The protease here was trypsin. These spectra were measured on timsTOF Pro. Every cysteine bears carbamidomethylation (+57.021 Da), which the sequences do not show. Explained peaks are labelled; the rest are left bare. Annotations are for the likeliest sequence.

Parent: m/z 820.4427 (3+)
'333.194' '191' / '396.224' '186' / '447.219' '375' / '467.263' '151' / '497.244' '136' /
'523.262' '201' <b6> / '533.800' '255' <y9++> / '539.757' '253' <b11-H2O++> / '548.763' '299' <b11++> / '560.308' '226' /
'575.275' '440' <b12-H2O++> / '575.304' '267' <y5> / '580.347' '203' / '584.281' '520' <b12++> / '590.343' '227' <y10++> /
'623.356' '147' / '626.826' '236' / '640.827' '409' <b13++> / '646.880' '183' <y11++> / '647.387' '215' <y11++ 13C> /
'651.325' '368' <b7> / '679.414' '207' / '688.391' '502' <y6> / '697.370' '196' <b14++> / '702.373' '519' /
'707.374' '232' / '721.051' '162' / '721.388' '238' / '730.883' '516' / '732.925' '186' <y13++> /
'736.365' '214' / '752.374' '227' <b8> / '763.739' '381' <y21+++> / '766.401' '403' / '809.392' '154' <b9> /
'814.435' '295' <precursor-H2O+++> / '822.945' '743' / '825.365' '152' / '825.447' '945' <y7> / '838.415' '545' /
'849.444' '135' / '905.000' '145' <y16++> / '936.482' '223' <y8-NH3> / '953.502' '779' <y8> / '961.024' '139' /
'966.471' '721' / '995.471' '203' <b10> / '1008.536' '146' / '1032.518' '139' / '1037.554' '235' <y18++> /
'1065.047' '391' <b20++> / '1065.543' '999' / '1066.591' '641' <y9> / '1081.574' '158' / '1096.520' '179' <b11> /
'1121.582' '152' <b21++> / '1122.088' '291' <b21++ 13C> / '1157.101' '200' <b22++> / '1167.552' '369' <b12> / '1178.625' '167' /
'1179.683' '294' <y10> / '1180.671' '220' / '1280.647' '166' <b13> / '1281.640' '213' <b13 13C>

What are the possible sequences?
GLGASHQTGWTALIIQHIEDIAK, 99%